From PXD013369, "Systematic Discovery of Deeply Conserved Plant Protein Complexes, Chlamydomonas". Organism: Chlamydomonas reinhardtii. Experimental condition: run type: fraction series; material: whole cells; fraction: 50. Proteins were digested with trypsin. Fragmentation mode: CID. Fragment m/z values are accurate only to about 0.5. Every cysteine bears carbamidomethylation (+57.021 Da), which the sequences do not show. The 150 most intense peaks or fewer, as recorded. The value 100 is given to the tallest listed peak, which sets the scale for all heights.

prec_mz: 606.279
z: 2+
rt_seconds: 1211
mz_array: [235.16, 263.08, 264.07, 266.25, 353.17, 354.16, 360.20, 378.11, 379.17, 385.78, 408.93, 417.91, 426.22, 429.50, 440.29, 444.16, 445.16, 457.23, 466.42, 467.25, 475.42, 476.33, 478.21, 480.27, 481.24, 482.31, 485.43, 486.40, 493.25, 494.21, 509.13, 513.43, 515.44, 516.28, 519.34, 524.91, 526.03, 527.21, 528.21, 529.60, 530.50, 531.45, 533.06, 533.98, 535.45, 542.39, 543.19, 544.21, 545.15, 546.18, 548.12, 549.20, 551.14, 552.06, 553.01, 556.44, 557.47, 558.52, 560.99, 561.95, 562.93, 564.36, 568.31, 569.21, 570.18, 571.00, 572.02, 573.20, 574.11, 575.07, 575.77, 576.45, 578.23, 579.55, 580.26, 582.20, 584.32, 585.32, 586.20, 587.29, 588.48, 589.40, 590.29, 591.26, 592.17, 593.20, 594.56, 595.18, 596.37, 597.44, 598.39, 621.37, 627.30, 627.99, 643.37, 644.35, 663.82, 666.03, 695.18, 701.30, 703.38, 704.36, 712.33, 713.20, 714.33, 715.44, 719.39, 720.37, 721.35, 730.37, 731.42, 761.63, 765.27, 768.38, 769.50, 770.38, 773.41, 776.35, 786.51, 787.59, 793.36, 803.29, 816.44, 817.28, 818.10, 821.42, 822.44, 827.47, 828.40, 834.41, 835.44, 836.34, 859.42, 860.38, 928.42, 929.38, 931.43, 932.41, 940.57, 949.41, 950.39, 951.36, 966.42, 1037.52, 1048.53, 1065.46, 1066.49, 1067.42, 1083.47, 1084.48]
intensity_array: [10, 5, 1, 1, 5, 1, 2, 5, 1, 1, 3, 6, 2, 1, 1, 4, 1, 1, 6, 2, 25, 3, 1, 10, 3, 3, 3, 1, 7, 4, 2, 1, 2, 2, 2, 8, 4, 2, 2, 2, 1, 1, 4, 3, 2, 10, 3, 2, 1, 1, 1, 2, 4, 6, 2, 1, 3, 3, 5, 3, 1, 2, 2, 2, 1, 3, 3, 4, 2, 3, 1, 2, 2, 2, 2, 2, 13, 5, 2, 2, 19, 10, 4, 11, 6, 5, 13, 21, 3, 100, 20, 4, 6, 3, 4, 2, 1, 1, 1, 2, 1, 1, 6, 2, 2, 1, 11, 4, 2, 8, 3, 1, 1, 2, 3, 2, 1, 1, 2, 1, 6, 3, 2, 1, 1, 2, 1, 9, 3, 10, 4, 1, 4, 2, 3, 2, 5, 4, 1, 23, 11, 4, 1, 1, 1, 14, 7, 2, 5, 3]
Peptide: YVDDKFCHK
Est. probability: 0.99
PTMs: only the fixed ones | Formula: C54H78N14O16S | Monoisotopic mass: 1210.5441 Da | Cleavages seen: 8 of 8 | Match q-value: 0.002 | Protein: Uncharacterized protein (CHLRE_10g421300v5, A0A2K3D970) | Species: Chlamydomonas reinhardtii | Precursor neutral mass: 1210.543 Da | Specificity: one end was not made by the enzyme
Fragment annotation: 597.44: p-H2O(2+); 475.42: y7(2+); 949.41: y7; 1065.46: b8; 950.39: y7 13C; 591.26: y4; 719.39: y5; 235.16: a2; 834.41: y6; 524.91: y8(2+); 493.25: b4; 1066.49: b8 13C; 592.17: y4 13C; 931.43: y7-H2O; 378.11: b3; 263.08: b2; 835.44: y6 13C; 444.16: y3; 621.37: b5; 720.37: y5 13C; 928.42: b7; 768.38: b6; 929.38: b7 13C; 379.17: b3 13C; 445.16: y3 13C